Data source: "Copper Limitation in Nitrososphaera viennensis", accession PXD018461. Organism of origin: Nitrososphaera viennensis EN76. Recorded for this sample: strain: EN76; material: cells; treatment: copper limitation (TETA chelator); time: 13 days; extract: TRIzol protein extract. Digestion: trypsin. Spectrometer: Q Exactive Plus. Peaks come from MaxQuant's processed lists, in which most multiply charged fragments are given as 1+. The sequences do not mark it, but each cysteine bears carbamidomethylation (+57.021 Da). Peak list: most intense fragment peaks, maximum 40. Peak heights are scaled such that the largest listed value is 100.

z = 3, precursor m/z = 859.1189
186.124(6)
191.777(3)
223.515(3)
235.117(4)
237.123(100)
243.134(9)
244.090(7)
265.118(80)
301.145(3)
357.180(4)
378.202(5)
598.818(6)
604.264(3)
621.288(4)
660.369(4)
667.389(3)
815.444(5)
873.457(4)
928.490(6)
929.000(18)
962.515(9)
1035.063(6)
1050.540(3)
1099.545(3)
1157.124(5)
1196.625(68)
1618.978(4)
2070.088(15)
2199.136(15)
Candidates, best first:
#1 TYIENVLDGKFVPHGTHGINHVK (very likely)
Formula: C117H179N33O33 | Theoretical neutral mass: 2574.3343 Da | Precursor error: +0.2 ppm | Neutral mass: 2574.335 Da
Fragment assignments: 237.123 a2, 265.118 b2, 1196.625 y11, 962.515 y9, 243.134 int IE, 186.124 int GK, 1035.063 y19++, 598.818 y11++, 378.202 b3, 235.117 int PH, 621.288 b5, 667.389 y6, 604.264 b5-NH3